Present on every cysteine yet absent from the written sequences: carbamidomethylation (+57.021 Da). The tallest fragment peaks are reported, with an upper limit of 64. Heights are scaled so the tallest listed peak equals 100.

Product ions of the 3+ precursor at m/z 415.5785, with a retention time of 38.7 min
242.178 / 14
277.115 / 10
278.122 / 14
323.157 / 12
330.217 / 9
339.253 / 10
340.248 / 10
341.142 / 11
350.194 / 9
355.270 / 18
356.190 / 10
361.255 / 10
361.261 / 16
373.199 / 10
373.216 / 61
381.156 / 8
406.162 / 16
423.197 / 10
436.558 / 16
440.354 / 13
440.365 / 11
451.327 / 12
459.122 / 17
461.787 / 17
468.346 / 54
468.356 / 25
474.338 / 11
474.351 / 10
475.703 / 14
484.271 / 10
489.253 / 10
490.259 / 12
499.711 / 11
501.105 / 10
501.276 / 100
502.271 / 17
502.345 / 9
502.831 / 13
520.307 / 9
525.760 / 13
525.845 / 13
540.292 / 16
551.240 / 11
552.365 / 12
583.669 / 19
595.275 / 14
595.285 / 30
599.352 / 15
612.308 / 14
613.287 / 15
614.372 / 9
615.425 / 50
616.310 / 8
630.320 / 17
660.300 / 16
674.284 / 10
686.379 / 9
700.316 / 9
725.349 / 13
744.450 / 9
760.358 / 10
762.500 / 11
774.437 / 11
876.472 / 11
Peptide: KLIIFEQTPR (confidence 90%)
Mods: none | Formula: C58H97N15O15 | Calculated mass: 1243.7289 Da | Mass error: -12.2 ppm | Explained intensity: 32% | Bonds covered: 5 of 9 | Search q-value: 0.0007 | From protein: Aminopeptidase (NEF87_002582, A0ABY6HVA7) | Location: 168-177 | Precursor neutral mass: 1243.714 Da | Stretches of unproven order: K1-I3, T8-R10
Annotation:
242.178 / 14 [?]
277.115 / 10 [?]
278.122 / 14 [?]
323.157 / 12 [?]
330.217 / 9 [?]
339.253 / 10 [?]
340.248 / 10 [?]
341.142 / 11 [?]
350.194 / 9 [?]
355.270 / 18 [b3]
356.190 / 10 [y3-NH3]
361.255 / 10 [?]
361.261 / 16 [?]
373.199 / 10 [?]
373.216 / 61 [y3]
381.156 / 8 [?]
406.162 / 16 [?]
423.197 / 10 [?]
436.558 / 16 [?]
440.354 / 13 [?]
440.365 / 11 [?]
451.327 / 12 [b4-NH3]
459.122 / 17 [?]
461.787 / 17 [?]
468.346 / 54 [?]
468.356 / 25 [b4]
474.338 / 11 [?]
474.351 / 10 [?]
475.703 / 14 [?]
484.271 / 10 [?]
489.253 / 10 [?]
490.259 / 12 [?]
499.711 / 11 [?]
501.105 / 10 [?]
501.276 / 100 [y4]
502.271 / 17 [?]
502.345 / 9 [?]
502.831 / 13 [?]
520.307 / 9 [?]
525.760 / 13 [?]
525.845 / 13 [?]
540.292 / 16 [?]
551.240 / 11 [?]
552.365 / 12 [?]
583.669 / 19 [?]
595.275 / 14 [?]
595.285 / 30 [?]
599.352 / 15 [?]
612.308 / 14 [y5-H2O]
613.287 / 15 [y5-NH3]
614.372 / 9 [?]
615.425 / 50 [b5]
616.310 / 8 [?]
630.320 / 17 [y5]
660.300 / 16 [?]
674.284 / 10 [?]
686.379 / 9 [?]
700.316 / 9 [?]
725.349 / 13 [?]
744.450 / 9 [?]
760.358 / 10 [y6-NH3]
762.500 / 11 [?]
774.437 / 11 [?]
876.472 / 11 [?]

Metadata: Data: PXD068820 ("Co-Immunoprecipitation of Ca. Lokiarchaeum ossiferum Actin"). This sample is of Candidatus Lokiarchaeum ossiferum origin. Sample details: material: formaldehyde-crosslinked cell lysate; treatment: anti-Lokiactin antibody pull-down; extract: immunoprecipitation, on-bead digest. Digestion: trypsin. MS/MS acquired on timsTOF HT.